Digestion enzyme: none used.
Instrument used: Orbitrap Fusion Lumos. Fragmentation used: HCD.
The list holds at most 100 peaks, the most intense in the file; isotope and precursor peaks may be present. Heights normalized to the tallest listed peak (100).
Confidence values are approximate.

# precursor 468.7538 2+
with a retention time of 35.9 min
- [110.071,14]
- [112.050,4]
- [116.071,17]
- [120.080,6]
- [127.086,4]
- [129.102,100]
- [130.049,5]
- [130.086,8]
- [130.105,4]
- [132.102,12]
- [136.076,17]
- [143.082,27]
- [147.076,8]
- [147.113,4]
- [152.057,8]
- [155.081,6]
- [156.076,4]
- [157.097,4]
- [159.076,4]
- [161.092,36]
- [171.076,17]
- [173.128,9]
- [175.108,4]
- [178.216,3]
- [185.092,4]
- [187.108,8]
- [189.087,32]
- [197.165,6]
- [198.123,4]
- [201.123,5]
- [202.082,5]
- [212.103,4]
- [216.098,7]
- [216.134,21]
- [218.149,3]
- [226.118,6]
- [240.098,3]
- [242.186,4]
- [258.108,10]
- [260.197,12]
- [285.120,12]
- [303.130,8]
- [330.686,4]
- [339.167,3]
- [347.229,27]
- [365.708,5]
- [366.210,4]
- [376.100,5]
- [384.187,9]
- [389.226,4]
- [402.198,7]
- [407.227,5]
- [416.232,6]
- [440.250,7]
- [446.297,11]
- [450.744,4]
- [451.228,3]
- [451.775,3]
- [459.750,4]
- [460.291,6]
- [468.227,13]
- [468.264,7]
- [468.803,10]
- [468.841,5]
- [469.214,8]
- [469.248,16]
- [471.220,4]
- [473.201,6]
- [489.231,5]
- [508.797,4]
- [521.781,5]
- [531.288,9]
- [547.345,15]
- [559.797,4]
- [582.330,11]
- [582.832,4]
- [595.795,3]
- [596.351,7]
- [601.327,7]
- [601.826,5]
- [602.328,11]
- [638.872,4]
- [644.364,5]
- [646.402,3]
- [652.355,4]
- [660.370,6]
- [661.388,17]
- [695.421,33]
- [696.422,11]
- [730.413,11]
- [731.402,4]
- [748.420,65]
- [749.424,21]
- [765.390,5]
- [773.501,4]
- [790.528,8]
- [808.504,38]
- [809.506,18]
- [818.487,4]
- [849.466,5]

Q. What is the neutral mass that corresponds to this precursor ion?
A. The calculation (m/z − 1.00728) × 2 returns 935.493 Da.

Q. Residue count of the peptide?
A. Length: 9 residues.

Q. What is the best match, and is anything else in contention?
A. STSNTVSKL (99%)

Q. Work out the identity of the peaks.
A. 132.102: y1; 161.092: a2; 171.076: b2-18; 189.087: b2; 242.186: y2-18; 258.108: b3-18; 260.197: y2; 285.120: TSN-18 internal; 303.130: TSN internal; 347.229: y3; 365.708: y7-18^2+; 366.210: y7-18^2+ iso1; 402.198: SNTV internal; 416.232: y8-18^2+; 446.297: y4; 459.750: precursor-18^2+; 473.201: b5-18; 547.345: y5; 644.364: y6-17; 661.388: y6; 730.413: y7-18; 748.420: y7; 749.424: y7 iso1; 849.466: y8

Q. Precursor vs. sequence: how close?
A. Error in ppm: +0.7 (calculated m/z 468.7535).

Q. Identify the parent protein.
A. Caveolae-associated protein 2 (CAVIN2, O95810), residues 106 to 114.